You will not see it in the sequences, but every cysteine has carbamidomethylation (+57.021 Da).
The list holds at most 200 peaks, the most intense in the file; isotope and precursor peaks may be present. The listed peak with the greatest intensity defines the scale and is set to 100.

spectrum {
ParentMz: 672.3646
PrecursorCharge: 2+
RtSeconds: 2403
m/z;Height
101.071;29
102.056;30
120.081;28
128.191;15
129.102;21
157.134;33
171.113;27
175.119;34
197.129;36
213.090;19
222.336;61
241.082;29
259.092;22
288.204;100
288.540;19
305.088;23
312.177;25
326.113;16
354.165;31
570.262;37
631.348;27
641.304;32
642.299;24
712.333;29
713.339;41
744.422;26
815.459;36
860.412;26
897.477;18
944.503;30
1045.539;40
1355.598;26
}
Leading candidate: LGQTEAIVEDLR (99%)
Modifications: none
Formula: C57H98N16O21
Calculated monoisotopic mass: 1342.7092 Da
Precursor error: +4.0 ppm
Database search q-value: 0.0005
Protein match: CAP-Gly domain-containing protein (SMACR_07211, A0A8S8ZTB6)
Organism: Sordaria macrospora
Neutral mass: 1342.715 Da
Order not shown by the fragments: L1-G2, V8-D10
Peaks accounted for: 175.119 = y(1), 288.204 = y(2), 631.348 = y(5), 744.422 = y(6), 815.459 = y(7), 944.503 = y(8), 1045.539 = y(9), 171.113 = b(2), 101.071 = Q immonium, 102.056 = E immonium

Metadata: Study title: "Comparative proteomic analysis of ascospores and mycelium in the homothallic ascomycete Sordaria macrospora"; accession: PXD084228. Source species: Sordaria macrospora. Sample conditions: genotype: wild type; medium: SWG medium. Digestion: trypsin. Acquisition details: instrument Q Exactive HF, fragmentation HCD.